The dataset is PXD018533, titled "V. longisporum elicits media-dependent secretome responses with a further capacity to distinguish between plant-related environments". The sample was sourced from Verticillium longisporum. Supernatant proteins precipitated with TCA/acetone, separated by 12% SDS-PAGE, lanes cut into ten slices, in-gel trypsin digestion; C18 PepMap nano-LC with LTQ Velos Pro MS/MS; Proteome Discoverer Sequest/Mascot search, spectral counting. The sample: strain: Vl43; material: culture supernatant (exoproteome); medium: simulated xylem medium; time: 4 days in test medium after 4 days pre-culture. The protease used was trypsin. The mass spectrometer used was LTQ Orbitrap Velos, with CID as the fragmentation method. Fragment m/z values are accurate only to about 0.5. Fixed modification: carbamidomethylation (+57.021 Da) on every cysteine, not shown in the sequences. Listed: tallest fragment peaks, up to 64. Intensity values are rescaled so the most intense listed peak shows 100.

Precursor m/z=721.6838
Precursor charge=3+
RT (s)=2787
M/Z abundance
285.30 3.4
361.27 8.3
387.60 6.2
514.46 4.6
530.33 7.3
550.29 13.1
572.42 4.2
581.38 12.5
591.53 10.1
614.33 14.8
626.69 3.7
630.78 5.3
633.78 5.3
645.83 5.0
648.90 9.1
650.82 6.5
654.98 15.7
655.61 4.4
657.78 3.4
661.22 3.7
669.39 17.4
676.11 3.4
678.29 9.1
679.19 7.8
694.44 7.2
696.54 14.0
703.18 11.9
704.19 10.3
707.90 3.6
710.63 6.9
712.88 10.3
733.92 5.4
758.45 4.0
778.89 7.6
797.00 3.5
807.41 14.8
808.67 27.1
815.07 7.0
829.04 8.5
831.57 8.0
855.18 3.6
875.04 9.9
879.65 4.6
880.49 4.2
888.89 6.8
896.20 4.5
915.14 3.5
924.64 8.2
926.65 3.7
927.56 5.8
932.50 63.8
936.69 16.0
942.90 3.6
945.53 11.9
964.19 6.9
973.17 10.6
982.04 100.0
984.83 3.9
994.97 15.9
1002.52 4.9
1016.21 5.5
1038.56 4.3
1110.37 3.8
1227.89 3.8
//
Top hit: SLVDSSEHFPQGAEEYLVR [confident]
Mods: none
Calculated mass: 2162.0280 Da
Explained intensity: 59%
Cleavages seen: 13 of 18
Stretches of unproven order: S6-H8, P10-Q11, Y16-L17
Assignments:
- 982.04: y17++
- 932.50: y16++
- 808.67: y6
- 669.39: b13-H2O++
- 936.69: y8
- 994.97: b18++
- 654.98: y11++
- 807.41: b15++
- 614.33: b11++
- 550.29: b10++ or y4
- 581.38: y10++
- 945.53: b17++
- 973.17: y17-H2O++
- 875.04: y15++
- 678.29: b13++
- 831.57: y14++
- 1002.52: b9
- 879.65: y7
- 1038.56: y18++
- 1227.89: b11